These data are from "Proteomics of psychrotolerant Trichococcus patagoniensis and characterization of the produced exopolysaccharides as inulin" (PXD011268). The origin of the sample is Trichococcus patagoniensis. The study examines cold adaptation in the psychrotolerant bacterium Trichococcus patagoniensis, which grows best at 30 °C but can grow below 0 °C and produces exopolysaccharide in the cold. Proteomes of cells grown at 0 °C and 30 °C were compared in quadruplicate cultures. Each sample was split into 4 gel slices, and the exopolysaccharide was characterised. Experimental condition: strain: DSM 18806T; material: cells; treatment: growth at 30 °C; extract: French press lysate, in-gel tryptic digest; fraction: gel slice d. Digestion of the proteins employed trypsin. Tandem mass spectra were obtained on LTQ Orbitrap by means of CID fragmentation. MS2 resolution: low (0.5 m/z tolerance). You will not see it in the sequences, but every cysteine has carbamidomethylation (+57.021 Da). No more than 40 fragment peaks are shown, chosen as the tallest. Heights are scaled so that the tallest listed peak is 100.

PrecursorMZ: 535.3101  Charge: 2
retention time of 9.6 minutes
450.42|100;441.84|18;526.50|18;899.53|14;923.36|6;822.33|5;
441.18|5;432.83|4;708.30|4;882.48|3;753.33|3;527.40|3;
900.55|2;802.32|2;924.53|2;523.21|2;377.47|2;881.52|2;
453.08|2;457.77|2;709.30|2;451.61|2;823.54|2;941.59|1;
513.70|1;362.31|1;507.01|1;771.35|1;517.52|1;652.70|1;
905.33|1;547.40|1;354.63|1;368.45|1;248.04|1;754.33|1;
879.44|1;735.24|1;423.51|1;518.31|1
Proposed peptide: GLPVRGQNTK (confidence 99%)
PTMs: none | Calculated monoisotopic mass: 1068.6040 Da | Precursor mass error: +1.5 ppm | Explained intensity: 73% | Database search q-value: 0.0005 | Protein: Small ribosomal subunit protein uS13 (rpsM, A0A2T5IP93) | Position in protein: 94-103 | Taxon: Trichococcus patagoniensis | Measured neutral mass: 1068.606 Da
Matched peaks:
450.42|100 (y_8^2+);441.84|18 (none);526.50|18 (p-18^2+);899.53|14 (y_8);923.36|6 (b_9);822.33|5 (b_8);
441.18|5 (y_8-18^2+);432.83|4 (none);708.30|4 (b_7);882.48|3 (y_8-17);753.33|3 (none);527.40|3 (none);
900.55|2 (y_8 iso1);802.32|2 (y_7);924.53|2 (b_9 iso1);523.21|2 (none);377.47|2 (none);881.52|2 (none);
453.08|2 (none);457.77|2 (none);709.30|2 (b_7 iso1);451.61|2 (none);823.54|2 (none);941.59|1 (none);
513.70|1 (none);362.31|1 (none);507.01|1 (none);771.35|1 (none);517.52|1 (none);652.70|1 (none);
905.33|1 (none);547.40|1 (none);354.63|1 (none);368.45|1 (none);248.04|1 (none);754.33|1 (none);
879.44|1 (none);735.24|1 (none);423.51|1 (none);518.31|1 (none)